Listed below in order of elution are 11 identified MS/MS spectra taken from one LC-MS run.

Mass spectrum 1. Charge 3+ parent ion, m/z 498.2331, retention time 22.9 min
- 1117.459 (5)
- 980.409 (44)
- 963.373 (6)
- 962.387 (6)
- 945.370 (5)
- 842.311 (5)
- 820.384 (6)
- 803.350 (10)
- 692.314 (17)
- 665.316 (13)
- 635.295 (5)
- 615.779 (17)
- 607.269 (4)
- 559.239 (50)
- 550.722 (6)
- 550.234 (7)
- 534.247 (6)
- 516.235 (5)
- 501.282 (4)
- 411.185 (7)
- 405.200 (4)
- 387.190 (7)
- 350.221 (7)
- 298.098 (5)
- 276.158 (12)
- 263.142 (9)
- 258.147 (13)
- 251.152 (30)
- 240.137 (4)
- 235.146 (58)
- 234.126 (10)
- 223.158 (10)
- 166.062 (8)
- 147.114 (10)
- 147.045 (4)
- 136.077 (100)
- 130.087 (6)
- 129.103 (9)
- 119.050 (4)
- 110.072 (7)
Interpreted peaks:
y1+ +K 147.11
y2+ +E 276.16
y3+ +E 405.20
y4+ +E 534.25
y5+ +T 635.30
y6+ +G 692.31
y7+ +Q 820.38
y8+ +C[Carbamidomethyl] 980.41
y9+ +H 1117.46
y9++ 559.24
y10++ +L 615.78
y11++ +V 665.32
b2+ +YV 263.14
y1-H2O+ 129.10
y1-NH3+ 130.09
y2-H2O+ 258.15
y3-H2O+ 387.19
y4-H2O+ 516.24
y7-NH3+ 803.35
y8-H2O+ 962.39
y8-NH3+ 963.37
y9-H2O++ 550.23
y9-NH3++ 550.72
y10-NH3++ 607.27
a2+ 235.15
internal-LH-CO 223.16
internal-LH 251.15
internal-HC[Carbamidomethyl] 298.10
internal-VLH 350.22
internal-LHC[Carbamidomethyl] 411.19
immonium H 110.07
immonium Y 136.08
Sequence: YVLHC[Carbamidomethyl]QGTEEEK - 99%
PTMs: carbamidomethylation on C5
Chemical formula: C63H97N17O23S
Calculated mass: 1491.6664 Da
Share of listed intensity explained: 92%
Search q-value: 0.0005
Source protein: Eukaryotic peptide chain release factor subunit 1 (ETF1, P62495)

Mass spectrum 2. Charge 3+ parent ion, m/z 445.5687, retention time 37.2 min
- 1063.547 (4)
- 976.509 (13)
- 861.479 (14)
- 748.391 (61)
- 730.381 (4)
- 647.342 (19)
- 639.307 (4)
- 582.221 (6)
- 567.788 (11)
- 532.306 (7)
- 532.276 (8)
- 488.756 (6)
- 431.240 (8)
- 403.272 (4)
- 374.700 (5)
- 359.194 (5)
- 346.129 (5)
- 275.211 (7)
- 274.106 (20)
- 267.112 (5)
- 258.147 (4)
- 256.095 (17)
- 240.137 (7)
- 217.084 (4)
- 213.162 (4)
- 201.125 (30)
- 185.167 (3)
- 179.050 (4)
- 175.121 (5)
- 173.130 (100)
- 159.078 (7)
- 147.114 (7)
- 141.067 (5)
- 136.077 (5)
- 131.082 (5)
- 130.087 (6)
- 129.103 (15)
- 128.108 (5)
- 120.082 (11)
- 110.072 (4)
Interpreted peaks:
y1+ +K 147.11
y2+ +K 275.21
y3+ +Q 403.27
y4+ +E 532.31
y5+ +D 647.34
y6+ +T 748.39
y6++ 374.70
y7+ +I 861.48
y7++ 431.24
y8+ +D 976.51
y8++ 488.76
y9+ +S 1063.55
y9++ 532.28
y10++ +A 567.79
b2+ +SL 201.13
b4+ +AS 359.19
y1-H2O+ 129.10
y1-NH3+ 130.09
y4-NH3++ 258.15
y6-H2O+ 730.38
a2+ 173.13
internal-AS-CO 131.08
internal-AS-H2O 141.07
internal-AS 159.08
internal-TD 217.08
internal-ASD-H2O 256.10
internal-ASD 274.11
internal-TDE 346.13
Sequence: SLASDITDEQKK - 99%
PTMs: none
Chemical formula: C55H95N15O23
Calculated mass: 1333.6725 Da
Share of listed intensity explained: 87%
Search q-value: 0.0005
Source protein: Ribosyldihydronicotinamide dehydrogenase [quinone] (NQO2, P16083)

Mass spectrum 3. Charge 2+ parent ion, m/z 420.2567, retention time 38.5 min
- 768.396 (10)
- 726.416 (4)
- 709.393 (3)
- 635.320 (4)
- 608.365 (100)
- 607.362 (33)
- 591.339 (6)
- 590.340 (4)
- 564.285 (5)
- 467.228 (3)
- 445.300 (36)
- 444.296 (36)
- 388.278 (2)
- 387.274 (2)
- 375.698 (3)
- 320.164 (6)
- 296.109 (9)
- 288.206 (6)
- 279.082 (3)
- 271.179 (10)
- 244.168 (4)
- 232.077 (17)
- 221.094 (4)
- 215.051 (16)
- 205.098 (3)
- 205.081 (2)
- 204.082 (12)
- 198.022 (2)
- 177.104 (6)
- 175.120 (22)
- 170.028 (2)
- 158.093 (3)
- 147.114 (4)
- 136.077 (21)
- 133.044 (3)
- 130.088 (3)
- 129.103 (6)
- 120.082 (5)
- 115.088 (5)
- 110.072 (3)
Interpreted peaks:
y1+ +K 147.11
y2+ +P 244.17
y8+ 726.42
y1-H2O+ 129.10
y1-NH3+ 130.09
y8-NH3+ 709.39
Sequence: LGGPSALPK - 90%
PTMs: none
Chemical formula: C38H66N10O11
Calculated mass: 838.4913 Da
Share of listed intensity explained: 6%
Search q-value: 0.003
Source protein: Leucine-rich repeat-containing protein 58 (LRRC58, Q96CX6)

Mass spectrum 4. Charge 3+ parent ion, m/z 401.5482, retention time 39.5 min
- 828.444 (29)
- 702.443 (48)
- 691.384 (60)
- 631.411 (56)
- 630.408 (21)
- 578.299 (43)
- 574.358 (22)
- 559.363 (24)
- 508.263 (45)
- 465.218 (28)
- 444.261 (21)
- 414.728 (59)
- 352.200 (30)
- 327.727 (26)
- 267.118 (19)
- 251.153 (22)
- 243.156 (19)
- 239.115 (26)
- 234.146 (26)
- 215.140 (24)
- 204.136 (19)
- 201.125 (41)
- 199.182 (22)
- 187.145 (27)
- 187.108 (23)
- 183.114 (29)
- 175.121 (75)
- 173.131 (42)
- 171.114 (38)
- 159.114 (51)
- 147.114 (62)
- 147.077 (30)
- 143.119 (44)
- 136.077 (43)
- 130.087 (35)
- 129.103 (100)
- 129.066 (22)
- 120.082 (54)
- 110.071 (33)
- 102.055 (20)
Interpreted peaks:
y1+ +K 147.11
y2+ +S 234.15
y4+ +C[Carbamidomethyl]A 465.22
y5+ +L 578.30
y6+ +L 691.38
y7+ +H 828.44
y7++ 414.73
y1-H2O+ 129.10
y1-NH3+ 130.09
a2+ 147.08
internal-THL 352.20
immonium H 110.07
Sequence: SSVTHLLC[Carbamidomethyl]ASK - 98%
PTMs: carbamidomethylation on C8
Chemical formula: C50H87N15O17S
Calculated mass: 1201.6125 Da
Share of listed intensity explained: 37%
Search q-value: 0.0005
Source protein: Sodium-coupled neutral amino acid symporter 2 (SLC38A2, Q96QD8)

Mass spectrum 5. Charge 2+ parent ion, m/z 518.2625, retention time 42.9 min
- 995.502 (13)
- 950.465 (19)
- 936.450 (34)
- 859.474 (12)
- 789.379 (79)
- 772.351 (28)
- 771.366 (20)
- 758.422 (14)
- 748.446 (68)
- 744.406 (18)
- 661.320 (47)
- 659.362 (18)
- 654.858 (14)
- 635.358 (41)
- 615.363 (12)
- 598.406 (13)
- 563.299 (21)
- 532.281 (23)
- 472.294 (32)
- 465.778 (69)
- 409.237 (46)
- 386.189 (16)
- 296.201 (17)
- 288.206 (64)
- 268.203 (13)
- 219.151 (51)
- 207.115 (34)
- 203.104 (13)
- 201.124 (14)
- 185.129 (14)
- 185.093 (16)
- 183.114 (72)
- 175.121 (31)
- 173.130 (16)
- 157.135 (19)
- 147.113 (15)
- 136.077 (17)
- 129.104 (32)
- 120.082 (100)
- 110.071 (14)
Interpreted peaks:
y1+ +R 175.12
y2+ +L 288.21
y4+ +ED 532.28
y5+ +E 661.32
y6+ +Q 789.38
y7+ +F 936.45
y6-H2O+ 771.37
y6-NH3+ 772.35
y6-H2O++ 386.19
a2+ 219.15
immonium F 120.08
Sequence: VFQEEDLR - 99%
PTMs: none
Chemical formula: C45H70N12O16
Calculated mass: 1034.5033 Da
Share of listed intensity explained: 41%
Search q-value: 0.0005
Source protein: Exportin-4 (XPO4, Q9C0E2)

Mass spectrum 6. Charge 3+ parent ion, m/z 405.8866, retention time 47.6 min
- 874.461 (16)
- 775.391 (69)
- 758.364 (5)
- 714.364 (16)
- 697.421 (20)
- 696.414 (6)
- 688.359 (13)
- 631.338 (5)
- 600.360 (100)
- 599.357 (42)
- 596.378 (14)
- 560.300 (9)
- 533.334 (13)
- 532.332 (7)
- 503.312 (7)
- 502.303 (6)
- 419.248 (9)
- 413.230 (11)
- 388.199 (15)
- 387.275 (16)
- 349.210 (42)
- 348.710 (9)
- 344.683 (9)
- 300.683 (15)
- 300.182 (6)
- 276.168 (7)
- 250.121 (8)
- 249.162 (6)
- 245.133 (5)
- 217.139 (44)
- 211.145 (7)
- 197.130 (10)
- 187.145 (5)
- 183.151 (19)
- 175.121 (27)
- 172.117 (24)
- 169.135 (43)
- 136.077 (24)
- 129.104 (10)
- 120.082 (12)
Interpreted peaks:
y1+ +R 175.12
y2+ +T 276.17
y3+ +H 413.23
y4+ +F 560.30
y5+ +A 631.34
y6+ +G 688.36
y6++ 344.68
y7+ +S 775.39
y7++ 388.20
y8+ +V 874.46
b2+ +ML 245.13
y7-NH3+ 758.36
a2+ 217.14
immonium F 120.08
Sequence: MLPVSGAFHTR - 99%
PTMs: none
Chemical formula: C54H86N16O14S
Calculated mass: 1214.6230 Da
Share of listed intensity explained: 34%
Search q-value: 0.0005
Source protein: Malonyl-CoA-acyl carrier protein transacylase, mitochondrial (MCAT, Q8IVS2)
Looks chimeric with: LPPDVLR [z=2] - b2+ 211.15, y3+ 387.28, y4+ 502.30, y5+ 599.36, y6+ 696.41

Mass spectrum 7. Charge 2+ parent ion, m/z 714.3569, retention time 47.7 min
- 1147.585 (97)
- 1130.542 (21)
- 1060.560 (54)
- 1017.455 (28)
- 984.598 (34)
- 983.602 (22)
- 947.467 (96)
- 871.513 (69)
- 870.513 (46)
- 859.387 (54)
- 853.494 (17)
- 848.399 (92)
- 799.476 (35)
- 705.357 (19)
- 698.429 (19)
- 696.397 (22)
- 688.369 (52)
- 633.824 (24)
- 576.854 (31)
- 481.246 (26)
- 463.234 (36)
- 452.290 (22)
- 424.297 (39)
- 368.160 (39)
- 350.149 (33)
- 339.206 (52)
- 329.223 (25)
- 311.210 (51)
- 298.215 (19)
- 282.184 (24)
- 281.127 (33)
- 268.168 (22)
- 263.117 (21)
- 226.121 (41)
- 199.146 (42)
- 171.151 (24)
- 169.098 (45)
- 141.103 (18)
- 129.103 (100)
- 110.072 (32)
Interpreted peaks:
y6+ 688.37
y7+ +C[Carbamidomethyl] 848.40
y8+ +V 947.47
y9+ +L 1060.56
y10+ +S 1147.59
b2+ +[Acetyl]-TH 281.13
b3+ +S 368.16
b4+ +L 481.25
y11-H2O++ 633.82
b2-H2O+ 263.12
b3-H2O+ 350.15
b4-H2O+ 463.23
parent-H2O++ 705.36
immonium H 110.07
Sequence: [Acetyl]-THSLVC[Carbamidomethyl]PETVSR - 90%
PTMs: acetylation on the N-terminus and carbamidomethylation on C6
Chemical formula: C59H98N18O21S
Calculated mass: 1426.6875 Da
Share of listed intensity explained: 41%
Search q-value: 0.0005
Source protein: Nuclear receptor 2C2-associated protein (NR2C2AP, Q86WQ0)

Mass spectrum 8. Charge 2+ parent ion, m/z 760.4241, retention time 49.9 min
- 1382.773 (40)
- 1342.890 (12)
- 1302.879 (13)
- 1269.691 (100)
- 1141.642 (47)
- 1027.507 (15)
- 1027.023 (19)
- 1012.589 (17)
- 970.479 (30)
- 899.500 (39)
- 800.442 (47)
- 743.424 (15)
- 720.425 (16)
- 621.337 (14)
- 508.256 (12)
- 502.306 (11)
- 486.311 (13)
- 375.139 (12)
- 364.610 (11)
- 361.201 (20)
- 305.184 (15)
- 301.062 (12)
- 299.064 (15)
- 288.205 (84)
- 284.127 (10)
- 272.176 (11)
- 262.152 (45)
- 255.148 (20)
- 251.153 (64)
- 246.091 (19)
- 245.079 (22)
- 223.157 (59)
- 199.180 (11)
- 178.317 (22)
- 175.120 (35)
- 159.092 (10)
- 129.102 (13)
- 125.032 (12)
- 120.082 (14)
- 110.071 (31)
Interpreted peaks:
y1+ +R 175.12
y2+ +P 272.18
y4+ +TL 486.31
y6+ +QE 743.42
y7+ +G 800.44
y8+ +V 899.50
y9+ +L 1012.59
y10+ +E 1141.64
y11+ +Q 1269.69
y12+ +L 1382.77
b2+ +HL 251.15
b4+ +QE 508.26
b5+ +L 621.34
y2-NH3+ 255.15
b3-H2O+ 361.20
a2+ 223.16
immonium H 110.07
Sequence: HLQELVGQETLPR - 99%
PTMs: none
Chemical formula: C66H110N20O21
Calculated mass: 1518.8154 Da
Share of listed intensity explained: 57%
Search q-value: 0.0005
Source protein: Negative elongation factor B (NELFB, Q8WX92)

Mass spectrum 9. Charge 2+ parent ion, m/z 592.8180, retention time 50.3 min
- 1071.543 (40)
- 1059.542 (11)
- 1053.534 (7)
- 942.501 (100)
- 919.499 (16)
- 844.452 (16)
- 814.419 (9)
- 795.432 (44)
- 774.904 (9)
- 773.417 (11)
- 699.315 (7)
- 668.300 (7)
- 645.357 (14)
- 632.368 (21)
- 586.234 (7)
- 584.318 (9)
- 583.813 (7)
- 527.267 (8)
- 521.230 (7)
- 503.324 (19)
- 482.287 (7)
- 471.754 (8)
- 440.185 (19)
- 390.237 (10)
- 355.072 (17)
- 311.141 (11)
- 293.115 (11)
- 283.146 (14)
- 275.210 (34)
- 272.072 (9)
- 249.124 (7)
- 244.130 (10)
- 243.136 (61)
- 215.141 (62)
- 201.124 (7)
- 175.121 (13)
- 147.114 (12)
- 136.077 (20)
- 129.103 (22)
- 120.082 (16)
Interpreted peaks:
y1+ +K 147.11
y2+ +K 275.21
y3+ +D 390.24
y4+ +L 503.32
y5+ +E 632.37
y6+ +Y 795.43
y7+ +F 942.50
y7++ 471.75
y8+ +E 1071.54
b2+ +IE 243.14
y1-H2O+ 129.10
y8-H2O+ 1053.53
y8-H2O++ 527.27
a2+ 215.14
parent-H2O++ 583.81
internal-DK 244.13
internal-FY-CO 283.15
internal-YE 293.12
internal-FY 311.14
internal-EFY 440.19
internal-YELD 521.23
immonium F 120.08
immonium Y 136.08
parent-H2O++ iso1 584.32
Sequence: IEFYELDKK - 99%
PTMs: none
Chemical formula: C56H85N11O17
Calculated mass: 1183.6125 Da
Share of listed intensity explained: 78%
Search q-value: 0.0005
Source protein: Phosphomannomutase 2 (PMM2, O15305)

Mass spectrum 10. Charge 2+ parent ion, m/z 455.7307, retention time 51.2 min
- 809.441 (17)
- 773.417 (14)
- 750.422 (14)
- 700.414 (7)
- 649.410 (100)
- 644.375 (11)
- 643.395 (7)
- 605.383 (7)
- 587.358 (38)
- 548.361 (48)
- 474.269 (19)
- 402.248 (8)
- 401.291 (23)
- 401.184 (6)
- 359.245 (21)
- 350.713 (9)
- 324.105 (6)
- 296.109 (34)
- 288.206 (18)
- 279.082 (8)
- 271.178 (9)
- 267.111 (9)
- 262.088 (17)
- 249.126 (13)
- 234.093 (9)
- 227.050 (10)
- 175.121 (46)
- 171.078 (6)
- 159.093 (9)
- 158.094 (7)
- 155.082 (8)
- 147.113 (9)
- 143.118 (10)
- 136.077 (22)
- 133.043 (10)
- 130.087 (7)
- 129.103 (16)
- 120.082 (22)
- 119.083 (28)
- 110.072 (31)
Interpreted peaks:
y1+ +R 175.12
y3+ +LA 359.25
y4+ +D 474.27
y5+ +L 587.36
y6+ +Y 750.42
b2+ +C[Carbamidomethyl]Y 324.11
y1-NH3+ 158.09
a1+ 133.04
a2+ 296.11
immonium Y 136.08
Sequence: C[Carbamidomethyl]YLDLAR - 95%
PTMs: carbamidomethylation on C1
Chemical formula: C39H63N11O12S
Calculated mass: 909.4378 Da
Share of listed intensity explained: 30%
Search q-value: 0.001
Source protein: EGF domain-specific O-linked N-acetylglucosamine transferase (EOGT, Q5NDL2)
Looks chimeric with: TC[Carbamidomethyl]TFILR [z=2] - b2+ 262.09, y2+ 288.21, y3+ 401.29, y4+ 548.36, y5+ 649.41, y6+ 809.44

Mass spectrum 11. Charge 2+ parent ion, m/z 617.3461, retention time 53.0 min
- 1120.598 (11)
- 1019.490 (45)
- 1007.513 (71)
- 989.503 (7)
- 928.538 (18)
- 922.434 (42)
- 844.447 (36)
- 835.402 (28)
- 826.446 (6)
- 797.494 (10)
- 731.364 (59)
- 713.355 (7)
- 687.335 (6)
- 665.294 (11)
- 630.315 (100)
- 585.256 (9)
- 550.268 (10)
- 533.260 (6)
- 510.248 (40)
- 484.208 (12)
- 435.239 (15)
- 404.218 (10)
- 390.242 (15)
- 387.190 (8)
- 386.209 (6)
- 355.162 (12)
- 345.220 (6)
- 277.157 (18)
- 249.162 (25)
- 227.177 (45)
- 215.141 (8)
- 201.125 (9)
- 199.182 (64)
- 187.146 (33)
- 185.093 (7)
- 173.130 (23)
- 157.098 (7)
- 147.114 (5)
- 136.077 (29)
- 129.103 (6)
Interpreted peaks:
y1+ +K 147.11
y3+ +QE 404.22
y4+ +E 533.26
y5+ +P 630.32
y6+ +T 731.36
y7+ +L 844.45
y8+ +Y 1007.51
y9+ +L 1120.60
b2+ +IL 227.18
b3+ +Y 390.24
y1-H2O+ 129.10
y3-H2O+ 386.21
y3-NH3+ 387.19
y6-H2O+ 713.36
y7-H2O+ 826.45
y8-H2O+ 989.50
a2+ 199.18
internal-LY-CO 249.16
internal-LY 277.16
internal-PEQ 355.16
internal-PEQE 484.21
immonium Y 136.08
Sequence: ILYLTPEQEK - 99%
PTMs: none
Chemical formula: C57H92N12O18
Calculated mass: 1232.6653 Da
Share of listed intensity explained: 63%
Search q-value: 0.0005
Source protein: Eukaryotic peptide chain release factor subunit 1 (ETF1, P62495)
Looks chimeric with: TLPSGLDDYPR [z=2] - b2+ 215.14, y3+ 435.24, y4+ 550.27, y5+ 665.29, y7+ 835.40, y8+ 922.43, y9+ 1019.49

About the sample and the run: This sample is of Homo sapiens origin. The sample: strain: RKO; material: cell lysate; health: colorectal cancer; treatment: glyceraldehyde 3-phosphate. The sample was digested using trypsin. Instrument = Orbitrap Fusion Lumos; fragmentation = HCD.